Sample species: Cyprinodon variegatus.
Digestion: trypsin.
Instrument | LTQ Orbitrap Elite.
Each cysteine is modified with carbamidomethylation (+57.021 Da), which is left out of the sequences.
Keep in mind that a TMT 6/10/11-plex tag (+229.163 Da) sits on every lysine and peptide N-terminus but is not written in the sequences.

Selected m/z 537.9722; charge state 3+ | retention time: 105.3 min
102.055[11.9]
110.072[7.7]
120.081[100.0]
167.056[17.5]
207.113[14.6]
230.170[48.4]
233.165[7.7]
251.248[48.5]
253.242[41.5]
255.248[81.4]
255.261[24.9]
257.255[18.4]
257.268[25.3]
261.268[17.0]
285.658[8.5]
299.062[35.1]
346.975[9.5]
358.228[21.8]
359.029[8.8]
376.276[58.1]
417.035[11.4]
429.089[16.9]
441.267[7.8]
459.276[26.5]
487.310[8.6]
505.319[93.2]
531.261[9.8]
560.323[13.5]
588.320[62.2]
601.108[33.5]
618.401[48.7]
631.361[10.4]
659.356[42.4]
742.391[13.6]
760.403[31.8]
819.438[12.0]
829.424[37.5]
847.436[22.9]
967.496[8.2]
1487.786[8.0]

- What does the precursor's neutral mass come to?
  Applying (m/z − 1.00728) × 3 yields 1610.895 Da.

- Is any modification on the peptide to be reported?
  None to report.

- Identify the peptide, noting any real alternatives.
  1. QTEATSFLEK | very high

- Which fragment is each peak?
  m/z 102.055: immonium E
m/z 120.081: immonium F
m/z 230.170: intact tag
m/z 358.228: b1
m/z 376.276: y1
m/z 441.267: b2-H2O
m/z 459.276: b2
m/z 487.310: y2-H2O
m/z 505.319: y2
m/z 560.323: a3
m/z 588.320: b3
m/z 618.401: y3
m/z 631.361: a4
m/z 659.356: b4
m/z 742.391: b5-H2O
m/z 760.403: b5
m/z 819.438: a6
m/z 829.424: b6-H2O
m/z 847.436: b6

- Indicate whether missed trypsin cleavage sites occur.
  None present.